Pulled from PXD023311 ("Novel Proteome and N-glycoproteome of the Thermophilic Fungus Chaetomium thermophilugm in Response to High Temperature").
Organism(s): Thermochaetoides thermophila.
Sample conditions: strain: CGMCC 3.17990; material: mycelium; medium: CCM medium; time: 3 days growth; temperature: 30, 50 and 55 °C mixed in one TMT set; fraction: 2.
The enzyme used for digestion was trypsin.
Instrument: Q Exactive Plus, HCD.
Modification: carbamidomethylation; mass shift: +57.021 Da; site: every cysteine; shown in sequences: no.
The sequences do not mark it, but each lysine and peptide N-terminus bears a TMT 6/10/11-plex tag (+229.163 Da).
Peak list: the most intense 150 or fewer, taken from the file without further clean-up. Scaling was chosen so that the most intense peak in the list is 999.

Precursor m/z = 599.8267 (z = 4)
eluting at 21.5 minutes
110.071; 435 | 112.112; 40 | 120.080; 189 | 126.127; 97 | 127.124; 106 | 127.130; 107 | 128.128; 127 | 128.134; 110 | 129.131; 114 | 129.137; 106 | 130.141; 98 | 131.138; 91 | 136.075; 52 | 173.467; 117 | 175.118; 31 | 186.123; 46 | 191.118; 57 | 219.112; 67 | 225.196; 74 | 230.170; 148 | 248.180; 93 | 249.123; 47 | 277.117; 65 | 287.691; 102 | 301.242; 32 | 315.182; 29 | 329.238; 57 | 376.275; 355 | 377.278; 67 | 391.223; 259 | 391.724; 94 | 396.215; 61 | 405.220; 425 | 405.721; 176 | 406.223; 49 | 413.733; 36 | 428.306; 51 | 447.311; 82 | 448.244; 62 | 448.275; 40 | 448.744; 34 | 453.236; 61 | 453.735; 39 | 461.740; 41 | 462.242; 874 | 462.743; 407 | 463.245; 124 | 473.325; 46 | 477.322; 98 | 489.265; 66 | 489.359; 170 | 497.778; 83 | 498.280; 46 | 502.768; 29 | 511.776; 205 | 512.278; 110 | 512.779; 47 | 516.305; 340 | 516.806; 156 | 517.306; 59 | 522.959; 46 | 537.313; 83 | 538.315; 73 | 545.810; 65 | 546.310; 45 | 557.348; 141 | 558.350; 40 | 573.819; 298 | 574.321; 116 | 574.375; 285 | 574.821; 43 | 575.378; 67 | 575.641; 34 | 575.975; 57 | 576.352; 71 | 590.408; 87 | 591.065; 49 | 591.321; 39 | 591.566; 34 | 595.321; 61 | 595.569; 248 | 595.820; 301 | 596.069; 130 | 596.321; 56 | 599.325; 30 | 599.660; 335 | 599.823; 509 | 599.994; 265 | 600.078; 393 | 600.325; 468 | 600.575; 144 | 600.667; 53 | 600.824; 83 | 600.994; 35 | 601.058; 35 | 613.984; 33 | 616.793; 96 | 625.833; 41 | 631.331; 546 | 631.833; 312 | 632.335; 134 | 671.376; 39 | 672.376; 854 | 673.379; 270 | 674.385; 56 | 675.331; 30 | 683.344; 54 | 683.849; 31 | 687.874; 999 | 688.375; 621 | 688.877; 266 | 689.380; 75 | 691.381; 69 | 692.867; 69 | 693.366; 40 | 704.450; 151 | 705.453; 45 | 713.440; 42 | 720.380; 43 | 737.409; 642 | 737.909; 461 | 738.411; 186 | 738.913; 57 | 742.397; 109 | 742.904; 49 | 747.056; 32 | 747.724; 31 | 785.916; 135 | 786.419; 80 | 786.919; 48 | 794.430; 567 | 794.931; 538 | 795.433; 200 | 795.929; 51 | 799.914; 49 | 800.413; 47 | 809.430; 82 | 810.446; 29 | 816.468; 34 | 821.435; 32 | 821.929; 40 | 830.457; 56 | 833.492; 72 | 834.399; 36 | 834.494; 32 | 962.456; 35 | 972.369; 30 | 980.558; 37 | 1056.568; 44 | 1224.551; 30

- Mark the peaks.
  376.275 (y1); 447.311 (y2); 576.352 (y3); 691.381 (y4); 516.305 (y7^2); 573.819 (y8^2); 631.331 (y9^2); 687.874 (y10^2); 737.409 (y11^2); 794.430 (y12^2); 575.641 (y13^3); 613.984 (y14^3); 329.238 (b1); 428.306 (b2); 557.348 (b3); 672.376 (b4); 809.430 (b5); 405.220 (b5^2); 462.242 (b6^2); 511.776 (b7^2); 625.833 (b9^2); 683.344 (b10^2); 830.457 (y5-NH3); 785.916 (y12-NH3^2); 396.215 (b5-H2O^2); 453.236 (b6-H2O^2); 502.768 (b7-H2O^2); 301.242 (a1); 595.321 (parent-H2O^4); 595.569 (parent-NH3^4); 599.823 (parent^4); 110.071 (Imm-H); 230.170 (cleaved tag); 126.127 (tag reporter); 127.124 (tag reporter); 127.130 (tag reporter); 128.128 (tag reporter); 128.134 (tag reporter); 129.131 (tag reporter); 129.137 (tag reporter); 130.141 (tag reporter); 131.138 (tag reporter); 377.278 (y1 isotope); 405.721 (b5^2 isotope); 406.223 (b5^2 2nd isotope); 453.735 (b6-H2O^2 isotope); 462.743 (b6^2 isotope); 463.245 (b6^2 2nd isotope); 512.278 (b7^2 isotope); 512.779 (b7^2 2nd isotope); 516.806 (y7^2 isotope); 517.306 (y7^2 2nd isotope); 558.350 (b3 isotope); 574.321 (y8^2 isotope); 574.821 (y8^2 2nd isotope); 575.975 (y13^3 isotope); 595.820 (parent-NH3^4 isotope); 596.069 (parent-NH3^4 2nd isotope); 596.321 (parent-NH3^4 3rd isotope); 600.078 (parent^4 isotope); 600.325 (parent^4 2nd isotope); 600.575 (parent^4 3rd isotope); 631.833 (y9^2 isotope); 632.335 (y9^2 2nd isotope); 673.379 (b4 isotope); 674.385 (b4 2nd isotope); 683.849 (b10^2 isotope); 688.375 (y10^2 isotope); 688.877 (y10^2 2nd isotope); 689.380 (y10^2 3rd isotope); 737.909 (y11^2 isotope); 738.411 (y11^2 2nd isotope); 738.913 (y11^2 3rd isotope); 786.419 (y12-NH3^2 isotope); 786.919 (y12-NH3^2 2nd isotope); 794.931 (y12^2 isotope); 795.433 (y12^2 2nd isotope); 795.929 (y12^2 3rd isotope)

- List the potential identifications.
  VVEDHNVIDDAIRDEAK (99%)

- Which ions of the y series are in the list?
  y1, y2, y3, y4, y7, y8, y9, y10, y11, y12, y13 and y14.

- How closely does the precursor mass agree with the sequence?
  The error is +1.2 ppm relative to the theoretical m/z of 599.8260.

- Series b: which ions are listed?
  b1, b2, b3, b4, b5, b6, b7, b9 and b10.